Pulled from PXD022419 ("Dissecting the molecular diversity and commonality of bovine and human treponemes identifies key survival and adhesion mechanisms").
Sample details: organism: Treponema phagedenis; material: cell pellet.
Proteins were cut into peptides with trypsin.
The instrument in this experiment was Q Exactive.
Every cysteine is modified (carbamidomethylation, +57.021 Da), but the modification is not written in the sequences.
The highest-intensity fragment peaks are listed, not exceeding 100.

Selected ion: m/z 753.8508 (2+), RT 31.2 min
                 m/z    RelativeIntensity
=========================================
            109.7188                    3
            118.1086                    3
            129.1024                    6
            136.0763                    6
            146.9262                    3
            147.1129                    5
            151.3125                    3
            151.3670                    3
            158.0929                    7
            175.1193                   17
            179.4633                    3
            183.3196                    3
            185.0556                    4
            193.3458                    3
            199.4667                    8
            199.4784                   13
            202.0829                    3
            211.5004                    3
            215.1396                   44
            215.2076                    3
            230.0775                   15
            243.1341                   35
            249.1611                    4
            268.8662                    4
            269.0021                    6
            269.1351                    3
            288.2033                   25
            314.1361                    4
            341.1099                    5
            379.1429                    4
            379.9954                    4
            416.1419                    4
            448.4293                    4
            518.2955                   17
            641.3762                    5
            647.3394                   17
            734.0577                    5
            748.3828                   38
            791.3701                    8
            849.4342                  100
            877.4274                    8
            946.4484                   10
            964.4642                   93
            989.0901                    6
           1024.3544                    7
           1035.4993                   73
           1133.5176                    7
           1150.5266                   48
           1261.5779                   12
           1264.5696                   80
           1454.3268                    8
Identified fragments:
y1 +R 175.1193
y2 +I 288.2033
y4 +TE 518.2955
y5 +E 647.3394
y6 +T 748.3828
y7 +T 849.4342
y8 +D 964.4642
y9 +A 1035.4993
y10 +D 1150.5266
y11 +N 1264.5696
b2 +LE 243.1341
y1-NH3 158.0929
y8-H2O 946.4484
a2 215.1396
internal ND-CO 202.0829
internal ND 230.0775
internal NDAD 416.1419
Leading candidate: LENDADTTETEIR
Estimated probability: 0.99
Other possibilities: none in contention
Share of listed intensity explained: 78% | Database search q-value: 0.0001 | From protein: PHP domain protein (TPHV1_170020, A0A0B7GRQ1) | Protein positions: 366-378 | Stretches of unproven order: L1-E2, T10-E11